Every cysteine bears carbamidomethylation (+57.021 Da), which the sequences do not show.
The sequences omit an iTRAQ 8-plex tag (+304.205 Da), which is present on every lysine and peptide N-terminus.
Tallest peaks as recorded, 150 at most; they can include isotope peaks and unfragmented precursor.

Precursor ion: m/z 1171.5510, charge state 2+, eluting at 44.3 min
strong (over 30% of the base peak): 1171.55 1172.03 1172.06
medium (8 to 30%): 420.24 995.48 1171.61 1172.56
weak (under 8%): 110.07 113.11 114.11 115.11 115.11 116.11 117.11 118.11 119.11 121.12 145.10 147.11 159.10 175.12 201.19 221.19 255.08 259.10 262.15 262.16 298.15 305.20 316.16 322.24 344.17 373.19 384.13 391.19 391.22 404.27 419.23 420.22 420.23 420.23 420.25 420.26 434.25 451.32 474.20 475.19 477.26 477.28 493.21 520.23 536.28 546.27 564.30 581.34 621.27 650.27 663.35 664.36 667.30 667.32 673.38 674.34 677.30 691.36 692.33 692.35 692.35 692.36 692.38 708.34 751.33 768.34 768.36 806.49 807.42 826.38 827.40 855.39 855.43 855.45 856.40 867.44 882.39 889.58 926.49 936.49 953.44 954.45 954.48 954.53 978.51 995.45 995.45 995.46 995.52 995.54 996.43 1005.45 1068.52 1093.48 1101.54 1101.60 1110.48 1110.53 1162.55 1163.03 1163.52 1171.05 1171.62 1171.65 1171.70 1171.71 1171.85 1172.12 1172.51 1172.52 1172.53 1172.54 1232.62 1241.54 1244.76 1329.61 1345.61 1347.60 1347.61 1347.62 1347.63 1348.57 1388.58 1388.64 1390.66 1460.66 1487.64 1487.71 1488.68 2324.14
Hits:
- DGSQYVFMDLNTFEESR (firm, 99%)
Modified residues: only the fixed ones | Elemental formula: C95[13C]7H152N25[15N]O35S | Calculated mass: 2341.0839 Da | Error: +1.5 ppm | Intensity explained: 41% | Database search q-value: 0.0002 | Observed mass: 2341.087 Da
Peaks accounted for: prec 2+ = 1171.55, y8 = 995.48, b1 = 420.24, y11 = 1388.64, y2 = 262.15, y7 = 882.39, prec-NH3 2+ = 1163.03, y10 = 1241.54, b5 = 855.43, b6 = 954.48, tag reporter = 116.11, tag reporter = 118.11, b7 = 1101.54, b9 = 1347.62, tag reporter = 119.11, b3 = 564.30, y1 = 175.12, y4 = 520.23, y3 = 391.19, tag reporter = 121.12, tag reporter = 114.11, a4 = 664.36, tag reporter = 113.11, b4 = 692.35, a6 = 926.49, tag reporter = 117.11, y6 = 768.36, prec-H2O 2+ = 1162.55, y5 = 667.30, b9-H2O = 1329.61, b6-H2O = 936.49, tag reporter = 115.11, b4-H2O = 674.34, y12 = 1487.71, y5-NH3 = 650.27, y3-H2O = 373.19, int MDLN = 474.20, tag reporter = 115.11, b2 = 477.26, y9-NH3 = 1093.48, y10 2+ = 621.27, y6-NH3 = 751.33

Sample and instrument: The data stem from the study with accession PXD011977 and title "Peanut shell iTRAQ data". The origin of the sample is Arachis hypogaea. Sample conditions: run type: fraction series; material: shell; extract: high-pH reversed-phase peptide fraction; itraq channels: mixed treatment conditions. The proteins underwent trypsin digestion. The mass spectrometer was TripleTOF 5600.